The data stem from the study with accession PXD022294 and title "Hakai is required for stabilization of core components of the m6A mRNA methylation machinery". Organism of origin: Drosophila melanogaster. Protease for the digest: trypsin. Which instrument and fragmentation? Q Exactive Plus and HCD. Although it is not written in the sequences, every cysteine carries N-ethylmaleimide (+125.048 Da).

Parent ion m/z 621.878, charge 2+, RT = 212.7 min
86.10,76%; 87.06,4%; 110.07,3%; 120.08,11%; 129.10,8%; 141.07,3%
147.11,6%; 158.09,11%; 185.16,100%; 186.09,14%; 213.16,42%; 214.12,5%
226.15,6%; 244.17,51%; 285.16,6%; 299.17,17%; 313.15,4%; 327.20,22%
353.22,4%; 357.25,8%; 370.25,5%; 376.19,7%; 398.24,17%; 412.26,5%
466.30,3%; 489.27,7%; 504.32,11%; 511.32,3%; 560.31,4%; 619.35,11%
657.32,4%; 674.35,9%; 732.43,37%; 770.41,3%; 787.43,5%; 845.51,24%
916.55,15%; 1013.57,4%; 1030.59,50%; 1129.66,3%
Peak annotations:
m/z 86.10: immonium L/I
m/z 87.06: immonium N
m/z 120.08: immonium F
m/z 129.10: y1-H2O
m/z 147.11: y1
m/z 158.09: int(NA-CO)
m/z 185.16: a2
m/z 186.09: int(NA)
m/z 213.16: b2
m/z 214.12: int(VN)
m/z 226.15: y2-H2O
m/z 244.17: y2
m/z 285.16: int(VNA)
m/z 299.17: int(NAI)
m/z 327.20: b3
m/z 357.25: y3
m/z 370.25: a4
m/z 376.19: int(LDF)
m/z 398.24: b4
m/z 412.26: int(NAIL)
m/z 489.27: int(ILDF)
m/z 504.32: y4
m/z 511.32: b5
m/z 619.35: y5
m/z 732.43: y6
m/z 845.51: y7
m/z 916.55: y8
m/z 1013.57: y9-NH3
m/z 1030.59: y9
m/z 1129.66: y10
Interpretation: LVNAILDFLPK - 0.99
Modifications: none | Chemical formula: C60H99N13O15 | Share of listed intensity explained: 93% | Bond coverage: 10 of 10 | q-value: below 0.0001 | Measured neutral mass: 1241.741 Da | Stretches of unproven order: none